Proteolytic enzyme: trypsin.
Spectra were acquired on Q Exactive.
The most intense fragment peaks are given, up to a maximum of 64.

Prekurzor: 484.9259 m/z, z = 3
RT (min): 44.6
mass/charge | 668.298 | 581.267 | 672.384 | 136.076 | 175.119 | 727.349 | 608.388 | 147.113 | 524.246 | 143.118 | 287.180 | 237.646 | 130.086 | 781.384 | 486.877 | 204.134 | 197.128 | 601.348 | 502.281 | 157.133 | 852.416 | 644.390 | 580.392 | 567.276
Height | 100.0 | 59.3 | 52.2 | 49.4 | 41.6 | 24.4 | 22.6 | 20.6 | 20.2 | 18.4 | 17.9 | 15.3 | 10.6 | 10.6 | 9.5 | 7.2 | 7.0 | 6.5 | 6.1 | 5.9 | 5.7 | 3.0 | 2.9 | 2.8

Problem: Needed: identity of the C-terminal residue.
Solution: Arginine, i.e. R.

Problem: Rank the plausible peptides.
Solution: VM(ox)RVVALSGGYER
Match confidence: secure

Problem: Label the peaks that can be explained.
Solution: 175.119 is y1, 524.246 is y4, 581.267 is y5, 668.298 is y6, 781.384 is y7, 852.416 is y8, 502.281 is b4, 601.348 is b5, 672.384 is b6, 608.388 is b6-CH4SO, 644.390 is a6, 136.076 is immonium Y

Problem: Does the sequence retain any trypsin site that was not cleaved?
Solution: n = 1; after R3.

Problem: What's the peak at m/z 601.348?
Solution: The annotation at m/z 601.348 is b5, which stands for the first 5 residues (VMRVV), charge 1+.